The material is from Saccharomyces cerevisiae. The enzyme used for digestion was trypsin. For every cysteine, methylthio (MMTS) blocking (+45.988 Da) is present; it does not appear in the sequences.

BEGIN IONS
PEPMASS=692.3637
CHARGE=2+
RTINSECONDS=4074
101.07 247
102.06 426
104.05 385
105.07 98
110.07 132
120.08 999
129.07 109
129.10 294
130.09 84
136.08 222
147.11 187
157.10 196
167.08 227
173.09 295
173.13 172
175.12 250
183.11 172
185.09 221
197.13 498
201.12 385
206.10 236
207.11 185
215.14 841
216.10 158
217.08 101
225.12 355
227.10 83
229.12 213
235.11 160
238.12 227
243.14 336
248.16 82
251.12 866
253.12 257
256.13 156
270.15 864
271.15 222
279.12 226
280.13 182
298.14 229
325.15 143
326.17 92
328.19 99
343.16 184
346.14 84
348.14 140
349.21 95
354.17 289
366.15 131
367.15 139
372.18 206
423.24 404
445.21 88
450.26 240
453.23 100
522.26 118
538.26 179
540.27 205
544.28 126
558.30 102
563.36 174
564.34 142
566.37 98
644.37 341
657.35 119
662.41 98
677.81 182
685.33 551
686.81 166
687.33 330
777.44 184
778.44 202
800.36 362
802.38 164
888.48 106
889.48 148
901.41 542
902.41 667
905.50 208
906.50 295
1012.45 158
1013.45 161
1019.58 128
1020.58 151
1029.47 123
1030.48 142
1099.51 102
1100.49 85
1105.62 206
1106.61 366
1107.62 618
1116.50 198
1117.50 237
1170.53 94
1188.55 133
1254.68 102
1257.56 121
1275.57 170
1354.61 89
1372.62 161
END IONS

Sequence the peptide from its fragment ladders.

From precursor m/z 692.3637 and charge 2+, the neutral mass comes to 1382.713 Da.

The y ions, taken from the C-terminus, build up from water plus a proton (19.018):
y1 147.11: +128.09 = K
y2 248.16: +101.05 = T
y3 349.21: +101.05 = T
y4 450.26: +101.05 = T
y6 662.41: +212.15 = tentatively L/I + V, order unknown
y7 777.44: +115.03 = D
y8 905.50: +128.06 = Q
y10 1105.62: +200.12 = tentatively L/I + S, or T + V, order unknown
MH+ exceeds the last y ion by 278.10, corresponding to tentatively D + Y, or F + M, order unknown

The b series is read from the N-terminus and starts from a proton (1.007):
b2 279.12: +278.11 = tentatively F + M, order unknown
b3 366.15: +87.03 = S

The complement of y 905.50 lies 113.08 from b 366.15: L/I

Combined: (278.11 Da)SLQD(212.15 Da)TTTK. These steps give only the mass of each gap. L is written for L/I.

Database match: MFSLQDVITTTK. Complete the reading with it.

MF weighs 278.109, for the gap of 278.11.
VI weighs 212.152, for the gap of 212.15.
Calculated mass 1382.712 Da; observed 1382.713 Da.

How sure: near certain
Interpreted peaks:
ion	m/z
imm(Q)	101.07
imm(M)	104.05
imm(F)	120.08
y1-H2O	129.10
y1-NH3	130.09
y1	147.11
y2	248.16
a2	251.12
b2	279.12
b3-H2O	348.14
y3	349.21
b3	366.15
y4	450.26
y6	662.41
y7	777.44
y8-NH3	888.48
y8	905.50
y10	1105.62